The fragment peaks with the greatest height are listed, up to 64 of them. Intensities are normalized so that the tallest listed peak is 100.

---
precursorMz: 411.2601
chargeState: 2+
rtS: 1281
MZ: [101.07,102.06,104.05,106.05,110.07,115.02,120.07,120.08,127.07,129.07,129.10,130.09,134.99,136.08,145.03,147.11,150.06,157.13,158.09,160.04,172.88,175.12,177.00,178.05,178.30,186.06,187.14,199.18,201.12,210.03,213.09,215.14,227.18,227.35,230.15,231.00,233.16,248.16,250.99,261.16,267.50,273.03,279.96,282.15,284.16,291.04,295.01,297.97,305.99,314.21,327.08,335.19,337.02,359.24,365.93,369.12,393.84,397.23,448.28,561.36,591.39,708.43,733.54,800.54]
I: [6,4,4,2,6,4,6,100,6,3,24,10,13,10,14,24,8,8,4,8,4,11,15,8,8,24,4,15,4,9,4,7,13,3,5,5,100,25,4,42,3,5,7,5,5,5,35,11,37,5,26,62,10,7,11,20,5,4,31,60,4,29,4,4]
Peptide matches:
* LFIISTK - moderate
* LFLISTK - very low
Leucine and isoleucine cannot be told apart here.
Fragment assignments, taking the likeliest candidate: 120.08 imm F, 129.10 y1-H2O, 130.09 y1-NH3, 147.11 y1, 199.18 II-CO internal, 201.12 IS internal, 227.18 II internal, 230.15 y2-H2O, 233.16 a2, 248.16 y2, 261.16 b2, 314.21 IIS internal, 335.19 y3, 448.28 y4, 561.36 y5, 708.43 y6

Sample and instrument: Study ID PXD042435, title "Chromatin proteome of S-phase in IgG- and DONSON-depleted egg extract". The sample was sourced from Xenopus laevis. The sample: material: egg extract replicating chromatin; fraction: band 02. Enzymatic digestion was performed using trypsin. Mass spectrometer used: Orbitrap Fusion Lumos.